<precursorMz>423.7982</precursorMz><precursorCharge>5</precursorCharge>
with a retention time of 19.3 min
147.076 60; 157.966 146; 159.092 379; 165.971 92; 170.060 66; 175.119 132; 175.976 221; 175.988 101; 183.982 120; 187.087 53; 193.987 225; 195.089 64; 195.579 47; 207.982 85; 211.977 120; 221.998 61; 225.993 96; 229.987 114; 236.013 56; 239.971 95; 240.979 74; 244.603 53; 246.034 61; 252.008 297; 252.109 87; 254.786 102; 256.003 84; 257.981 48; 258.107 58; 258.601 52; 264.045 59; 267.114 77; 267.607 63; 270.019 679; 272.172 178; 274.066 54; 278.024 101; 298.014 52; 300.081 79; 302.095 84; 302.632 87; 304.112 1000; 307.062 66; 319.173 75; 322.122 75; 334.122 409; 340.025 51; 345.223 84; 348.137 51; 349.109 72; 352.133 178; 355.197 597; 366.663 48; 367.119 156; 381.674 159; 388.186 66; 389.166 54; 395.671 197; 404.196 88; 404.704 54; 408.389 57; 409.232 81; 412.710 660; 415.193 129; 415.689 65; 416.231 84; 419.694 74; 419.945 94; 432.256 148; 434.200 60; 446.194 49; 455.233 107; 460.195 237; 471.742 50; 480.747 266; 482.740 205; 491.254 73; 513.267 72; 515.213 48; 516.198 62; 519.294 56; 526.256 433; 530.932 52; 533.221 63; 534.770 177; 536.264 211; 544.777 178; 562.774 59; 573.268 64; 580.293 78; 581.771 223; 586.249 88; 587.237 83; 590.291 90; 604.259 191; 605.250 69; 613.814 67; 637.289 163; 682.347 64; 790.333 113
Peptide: NHHGSAWEQSR[Deamidated]DGSRHPR
Estimated probability: 90%
Other possibilities: n/a
Chemical formula: C86H127N35O29
Calculated mass: 2113.9539 Da
Error: +0.3 ppm
Explained intensity: 35%
Source protein: Filaggrin (FLG, P20930)
Precursor neutral mass: 2113.955 Da
Residues whose order the peaks leave open: N1-H2, G13-R15
Labelled peaks:
159.09	imm W
175.12	y1
195.09	b3++
252.11	b2
258.11	b5-H2O++
258.60	b5-NH3++
267.11	b5++
272.17	y2
302.63	b6++
355.20	y6++
389.17	b3
395.67	b7++
404.20	y7-NH3++
409.23	y3
412.71	y7++
446.19	b4
460.20	b8++
482.74	y8-NH3++
491.25	y8++
515.21	b5-H2O
516.20	b5-NH3
526.26	y9-NH3++
533.22	b5
534.77	y9++
586.25	b6-H2O
587.24	b6-NH3
590.29	y10-NH3++
604.26	b6
790.33	b7

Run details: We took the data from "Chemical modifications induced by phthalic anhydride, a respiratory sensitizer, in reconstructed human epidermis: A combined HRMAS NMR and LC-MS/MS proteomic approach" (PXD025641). Taxon: Homo sapiens. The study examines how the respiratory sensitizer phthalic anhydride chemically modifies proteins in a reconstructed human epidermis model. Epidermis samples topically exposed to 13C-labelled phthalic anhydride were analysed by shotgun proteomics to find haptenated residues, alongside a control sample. Sample conditions: material: reconstructed human epidermis. The peptides result from digestion with trypsin. Tandem mass spectra were obtained on Q Exactive HF.